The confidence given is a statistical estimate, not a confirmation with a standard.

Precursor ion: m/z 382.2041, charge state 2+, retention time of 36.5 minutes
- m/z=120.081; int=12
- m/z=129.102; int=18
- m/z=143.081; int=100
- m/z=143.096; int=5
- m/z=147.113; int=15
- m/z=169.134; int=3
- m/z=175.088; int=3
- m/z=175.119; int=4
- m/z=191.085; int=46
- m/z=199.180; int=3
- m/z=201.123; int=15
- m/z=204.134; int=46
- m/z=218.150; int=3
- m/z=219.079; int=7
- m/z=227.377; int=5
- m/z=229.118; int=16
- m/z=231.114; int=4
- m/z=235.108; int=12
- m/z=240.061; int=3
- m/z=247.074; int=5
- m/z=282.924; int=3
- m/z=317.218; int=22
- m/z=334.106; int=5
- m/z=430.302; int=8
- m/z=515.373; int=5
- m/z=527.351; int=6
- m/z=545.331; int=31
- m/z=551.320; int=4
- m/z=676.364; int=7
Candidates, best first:
- SMDLLGK - 0.99
Formula: C32H58N8O11S
Calculated mass: 762.3946 Da
Precursor mass error: -1.2 ppm
Bonds covered: 6 of 6
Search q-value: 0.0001
Protein: Calcium-transporting ATPase type 2C member 1 (ATP2C1, P98194)
Residues: 261-267
Precursor neutral mass: 762.394 Da
Stretches of unproven order: none
Peaks accounted for: y_1-H2O 129.10, y_1 147.11, a_2 191.09, DL-CO internal 201.12, y_2 204.13, b_2 219.08, DL internal 229.12, MD internal 247.07, y_3 317.22, b_3 334.11, y_4 430.30, y_5 545.33, y_6 676.36

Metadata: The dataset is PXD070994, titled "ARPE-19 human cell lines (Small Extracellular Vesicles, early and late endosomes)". Origin (species): Homo sapiens. Protease: trypsin. The measurements were made on Q Exactive HF.